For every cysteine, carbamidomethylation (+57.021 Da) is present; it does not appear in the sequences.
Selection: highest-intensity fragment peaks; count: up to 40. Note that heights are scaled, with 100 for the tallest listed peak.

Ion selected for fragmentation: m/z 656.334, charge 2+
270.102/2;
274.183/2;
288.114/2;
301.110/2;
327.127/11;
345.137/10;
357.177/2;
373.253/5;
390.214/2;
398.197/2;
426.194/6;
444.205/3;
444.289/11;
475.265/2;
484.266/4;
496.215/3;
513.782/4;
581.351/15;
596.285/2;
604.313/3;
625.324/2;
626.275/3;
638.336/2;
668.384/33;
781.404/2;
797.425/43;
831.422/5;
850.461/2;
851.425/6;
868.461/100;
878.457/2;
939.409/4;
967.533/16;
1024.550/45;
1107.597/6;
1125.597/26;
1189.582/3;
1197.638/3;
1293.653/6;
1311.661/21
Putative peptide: DATGVAESHAVVR
Conf.: firm
Calculated mass: 1310.6579 Da | Intensity explained: 91% | Cleavages seen: 10 of 12 | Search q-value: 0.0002 | From protein: Outer dynein arm-docking complex subunit 3 (ODAD3, Q8BSN3) | Measured neutral mass: 1310.653 Da | Order taken from the database: D1-A2, V12-R13
Peak identities: y2 (274.183), y3 (373.253), y4 (444.289), y5 (581.351), y6 (668.384), y7 (797.425), y8 (868.461), y9 (967.533), y9(2+) (484.266), y10 (1024.550), y11 (1125.597), b3 (288.114), b4 (345.137), b5 (444.205), b10 (939.409), y7-18(2+) (390.214), y8-18 (850.461), y8-17 (851.425), y9-18(2+) (475.265), y11-18 (1107.597), b3-18 (270.102), b4-18 (327.127), b5-18 (426.194), b7-18 (626.275), prec (1311.661), int(GVAE) (357.177)

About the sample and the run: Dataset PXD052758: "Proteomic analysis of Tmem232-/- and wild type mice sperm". Organism(s): Mus musculus. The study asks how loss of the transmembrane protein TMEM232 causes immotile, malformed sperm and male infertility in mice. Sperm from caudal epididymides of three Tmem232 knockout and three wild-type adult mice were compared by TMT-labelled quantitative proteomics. Digested with trypsin. The experiment used timsTOF Pro as its mass spectrometer. Fragment peaks have been charge-reduced to 1+ wherever their charge could be determined.